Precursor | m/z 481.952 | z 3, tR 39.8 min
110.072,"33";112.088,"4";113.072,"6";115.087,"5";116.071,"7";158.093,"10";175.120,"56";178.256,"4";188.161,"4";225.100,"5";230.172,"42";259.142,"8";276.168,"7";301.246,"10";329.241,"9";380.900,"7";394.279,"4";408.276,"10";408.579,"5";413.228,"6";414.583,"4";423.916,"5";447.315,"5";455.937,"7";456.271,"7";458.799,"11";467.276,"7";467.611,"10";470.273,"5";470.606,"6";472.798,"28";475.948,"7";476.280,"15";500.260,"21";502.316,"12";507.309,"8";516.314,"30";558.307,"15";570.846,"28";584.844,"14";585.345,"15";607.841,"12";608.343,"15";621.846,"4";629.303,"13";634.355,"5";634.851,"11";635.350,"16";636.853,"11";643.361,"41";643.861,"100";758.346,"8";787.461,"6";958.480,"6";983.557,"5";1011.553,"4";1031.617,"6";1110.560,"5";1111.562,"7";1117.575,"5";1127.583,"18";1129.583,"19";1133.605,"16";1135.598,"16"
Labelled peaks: imm(H) 110.07; imm(R-17) 112.09; y1-17 158.09; y1 175.12; whole tag 230.17; y2-17 259.14; y2 276.17; a1 301.25; b1 329.24; b3(2+) 408.28; y3 413.23; b4(2+) 472.80; prec-18(3+) 475.95; prec-17(3+) 476.28; y4 500.26; b5-18(2+) 507.31; b5(2+) 516.31; y7(2+) 558.31; b6(2+) 584.84; b6(2+)+i 585.35; y5 629.30; y6 758.35; b5 1031.62
Candidate sequences: {"(tmt)-VK(tmt)EESHTR": "99%"}
Molecular formula: C56[13C]8H108N16[15N]2O19 | Monoisotopic mass: 1442.8247 Da | Matched intensity: 44% | Protein match: AAA ATPase (Dhaf_2042, B8FRU1) | Protein positions: 307-314

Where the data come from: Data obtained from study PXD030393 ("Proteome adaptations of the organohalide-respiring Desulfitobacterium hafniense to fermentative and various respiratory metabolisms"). Biological source: Desulfitobacterium hafniense DCB-2. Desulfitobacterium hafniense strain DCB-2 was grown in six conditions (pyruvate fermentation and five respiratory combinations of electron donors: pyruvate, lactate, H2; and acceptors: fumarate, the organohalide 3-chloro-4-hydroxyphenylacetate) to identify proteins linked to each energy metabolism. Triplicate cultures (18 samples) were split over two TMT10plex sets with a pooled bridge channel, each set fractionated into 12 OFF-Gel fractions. Experimental condition: strain: DCB-2; material: cells; extract: OFF-Gel peptide fraction; fraction: 09. The enzyme used for digestion was trypsin. Note that the data were acquired on Orbitrap Fusion Lumos with HCD fragmentation.